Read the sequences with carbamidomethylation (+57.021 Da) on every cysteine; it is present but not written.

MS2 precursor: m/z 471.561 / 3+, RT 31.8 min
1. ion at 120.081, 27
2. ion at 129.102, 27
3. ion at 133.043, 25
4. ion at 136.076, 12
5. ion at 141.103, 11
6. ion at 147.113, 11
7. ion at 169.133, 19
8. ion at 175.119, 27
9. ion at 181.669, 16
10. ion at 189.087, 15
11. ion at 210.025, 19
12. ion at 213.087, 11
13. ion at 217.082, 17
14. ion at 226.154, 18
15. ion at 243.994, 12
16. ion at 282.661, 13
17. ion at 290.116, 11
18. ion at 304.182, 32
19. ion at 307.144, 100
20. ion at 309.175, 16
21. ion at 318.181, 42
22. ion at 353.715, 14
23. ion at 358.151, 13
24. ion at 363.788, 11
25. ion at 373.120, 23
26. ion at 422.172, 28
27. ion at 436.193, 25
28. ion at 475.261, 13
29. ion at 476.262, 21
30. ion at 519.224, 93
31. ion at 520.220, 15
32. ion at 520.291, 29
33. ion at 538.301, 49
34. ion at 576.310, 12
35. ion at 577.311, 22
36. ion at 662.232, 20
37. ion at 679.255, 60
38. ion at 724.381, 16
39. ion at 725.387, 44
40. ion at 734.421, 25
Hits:
- APKPGSPVCPDCK (prob. 99%)
Modified residues: only the fixed ones | Monoisotopic mass: 1411.6588 Da | Share of listed intensity explained: 59% | Bonds covered: 7 of 12 | Source protein: DUF3039 domain-containing protein (Rv2708c, I6X562) | Order taken from the database: A1-S6
Annotated peaks: y1 = 147.113; y2 = 307.144; y3 = 422.172; y4 = 519.224; y5 = 679.255; b6 = 538.301; b7 2+ = 318.181; b8 = 734.421; y1-H2O = 129.102; y2-NH3 = 290.116; y5-NH3 = 662.232; b6-H2O = 520.291; b7-H2O 2+ = 309.175; a2 = 141.103; internal-PD = 213.087; internal-PK = 226.154; internal-CPD = 373.120; imm(C(cam)) = 133.043

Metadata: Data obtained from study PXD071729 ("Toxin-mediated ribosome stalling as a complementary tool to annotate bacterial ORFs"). The origin of the sample is Mycobacterium tuberculosis H37Rv. Digest: trypsin. Instrument | Orbitrap Eclipse.